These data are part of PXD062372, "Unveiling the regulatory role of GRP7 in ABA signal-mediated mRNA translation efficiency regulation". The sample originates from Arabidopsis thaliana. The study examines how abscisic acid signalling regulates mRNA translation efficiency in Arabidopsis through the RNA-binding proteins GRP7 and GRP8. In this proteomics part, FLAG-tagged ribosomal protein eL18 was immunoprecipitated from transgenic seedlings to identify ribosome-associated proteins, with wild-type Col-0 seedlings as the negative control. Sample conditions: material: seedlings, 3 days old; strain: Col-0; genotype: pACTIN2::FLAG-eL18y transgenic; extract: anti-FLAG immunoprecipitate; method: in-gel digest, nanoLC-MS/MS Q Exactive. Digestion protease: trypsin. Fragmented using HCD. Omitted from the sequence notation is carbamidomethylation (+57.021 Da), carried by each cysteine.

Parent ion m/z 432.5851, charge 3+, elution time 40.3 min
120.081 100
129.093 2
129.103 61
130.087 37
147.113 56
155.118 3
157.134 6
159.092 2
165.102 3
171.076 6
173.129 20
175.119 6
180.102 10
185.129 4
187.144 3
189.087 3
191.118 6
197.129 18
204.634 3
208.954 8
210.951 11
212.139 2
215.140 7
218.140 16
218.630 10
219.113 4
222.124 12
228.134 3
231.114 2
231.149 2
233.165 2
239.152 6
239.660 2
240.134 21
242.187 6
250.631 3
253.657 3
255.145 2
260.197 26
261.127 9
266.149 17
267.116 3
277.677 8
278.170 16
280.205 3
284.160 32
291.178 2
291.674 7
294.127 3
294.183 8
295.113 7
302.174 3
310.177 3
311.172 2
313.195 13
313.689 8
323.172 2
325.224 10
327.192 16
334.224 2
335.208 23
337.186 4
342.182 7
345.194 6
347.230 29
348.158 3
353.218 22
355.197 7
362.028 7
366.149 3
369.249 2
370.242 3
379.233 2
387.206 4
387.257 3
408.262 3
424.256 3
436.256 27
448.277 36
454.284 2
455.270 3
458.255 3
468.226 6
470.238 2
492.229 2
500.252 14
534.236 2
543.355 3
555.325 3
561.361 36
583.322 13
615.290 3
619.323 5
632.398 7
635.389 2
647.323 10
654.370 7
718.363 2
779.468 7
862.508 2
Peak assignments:
| m/z | ion |
|---|---|
| 120.08 | imm. F |
| 129.10 | y1-H2O+ |
| 130.09 | y1-NH3+ |
| 147.11 | y1+ |
| 157.13 | int. AL-CO |
| 171.08 | int. TS-H2O |
| 185.13 | int. AL |
| 187.14 | int. LT-CO |
| 189.09 | int. TS |
| 191.12 | int. FA-CO |
| 197.13 | int. LT-H2O |
| 215.14 | int. LT |
| 219.11 | int. FA |
| 239.15 | b2-H2O+ |
| 240.13 | b2-NH3+ |
| 242.19 | y2-H2O+ |
| 250.63 | b4-NH3++ |
| 260.20 | y2+ |
| 261.13 | int. IM[Oxidation] |
| 267.12 | int. M[Oxidation]F-CO |
| 284.16 | int. LTS-H2O |
| 295.11 | int. M[Oxidation]F |
| 302.17 | int. LTS |
| 347.23 | y3+ |
| 353.22 | b3-NH3+ |
| 366.15 | int. M[Oxidation]FA |
| 370.24 | b3+ |
| 448.28 | y4+ |
| 500.25 | b4-NH3+ |
| 543.36 | y5-H2O+ |
| 561.36 | y5+ |
| 632.40 | y6+ |
| 647.32 | b5-NH3+ |
| 718.36 | b6-NH3+ |
| 779.47 | y7+ |
| 862.51 | y8-CH4SO+ |
Possible peptides:
1) QKIM[Oxidation]FALTSIK, very strong, 99%
PTMs: oxidation on M4
Chemical formula: C59H102N14O16S
Monoisotopic mass: 1294.7319 Da
Mass error: +1.2 ppm
Order taken from the database: Q1-I3